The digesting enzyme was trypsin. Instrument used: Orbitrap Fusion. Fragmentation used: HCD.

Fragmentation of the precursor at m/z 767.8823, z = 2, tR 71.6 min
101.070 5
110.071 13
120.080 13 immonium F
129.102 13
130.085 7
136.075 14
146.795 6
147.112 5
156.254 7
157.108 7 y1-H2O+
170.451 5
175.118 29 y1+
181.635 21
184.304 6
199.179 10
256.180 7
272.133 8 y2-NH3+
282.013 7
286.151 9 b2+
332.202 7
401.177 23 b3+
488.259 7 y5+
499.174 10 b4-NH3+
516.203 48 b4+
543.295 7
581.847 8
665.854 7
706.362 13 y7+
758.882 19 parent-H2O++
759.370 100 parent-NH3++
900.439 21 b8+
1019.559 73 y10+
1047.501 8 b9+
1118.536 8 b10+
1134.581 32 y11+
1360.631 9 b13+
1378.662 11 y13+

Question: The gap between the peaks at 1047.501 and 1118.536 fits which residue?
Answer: Between the peaks lies a gap of 71.035, matching alanine (A), for which the residue mass is 71.037.

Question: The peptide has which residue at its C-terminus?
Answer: Arginine, symbol R.

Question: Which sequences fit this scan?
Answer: REDDSLLAFAAGNR
Assignment confidence: high

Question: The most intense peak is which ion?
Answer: m/z 759.370 is identified as parent-NH3++, representing the whole peptide after loss of ammonia.

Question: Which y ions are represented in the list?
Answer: y1, y5, y7, y10, y11 and y13.